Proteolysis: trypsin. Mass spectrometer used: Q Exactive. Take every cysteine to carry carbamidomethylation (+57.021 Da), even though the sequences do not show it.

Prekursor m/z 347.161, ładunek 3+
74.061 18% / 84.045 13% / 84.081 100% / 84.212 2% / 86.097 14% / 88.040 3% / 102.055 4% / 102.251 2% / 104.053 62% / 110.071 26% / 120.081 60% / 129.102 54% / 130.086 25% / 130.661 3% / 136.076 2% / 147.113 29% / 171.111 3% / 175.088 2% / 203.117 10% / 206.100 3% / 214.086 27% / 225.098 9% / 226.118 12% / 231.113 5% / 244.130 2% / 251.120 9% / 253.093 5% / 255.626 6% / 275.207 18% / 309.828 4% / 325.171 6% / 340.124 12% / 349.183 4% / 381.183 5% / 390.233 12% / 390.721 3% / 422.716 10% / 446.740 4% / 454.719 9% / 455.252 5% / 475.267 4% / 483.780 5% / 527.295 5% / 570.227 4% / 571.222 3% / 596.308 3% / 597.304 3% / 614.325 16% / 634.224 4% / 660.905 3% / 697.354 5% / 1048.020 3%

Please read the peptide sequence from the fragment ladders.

With m/z 347.161 and charge 3+, the precursor has a neutral mass of 1038.461 Da.

y ions read from the C-terminal end; the starting point is water plus a proton (19.018):
y1 147.113: +128.095 = K
y2 275.207: +128.094 = K
y3 390.233: +115.026 = D
y4 527.295: +137.062 = H
y5 614.325: +87.030 = S
Interval from the last y ion to the full peptide (MH+): 425.14 = a gap (residues unknown)

Combined: [gap 425.14]SHDKK. These steps give only the mass of each gap.

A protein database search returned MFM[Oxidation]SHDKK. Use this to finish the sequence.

The gap of 425.14 is MFM[Oxidation], calculated 425.144.
The peptide's calculated mass is 1038.463 Da.

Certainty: 99%
Peaks accounted for: {"y1 +K": 147.113, "y1 2+": 74.061, "y2 +K": 275.207, "y3 +D": 390.233, "y4 +H": 527.295, "y5 +S": 614.325, "y6 2+ +M[Oxidation]": 381.183, "y7 2+ +F": 454.719, "y1-H2O": 129.102, "y1-NH3": 130.086, "y5-H2O": 596.308, "y5-NH3": 597.304, "y6-CH4SO 2+": 349.183, "y7-CH4SO 2+": 422.716, "a2": 251.120, "internal SH": 225.098, "internal DK": 244.130, "internal HD": 253.093, "internal SHD": 340.124, "K-NH3 immonium": 84.081, "D immonium": 88.040, "M immonium": 104.053, "H immonium": 110.071, "F immonium": 120.081}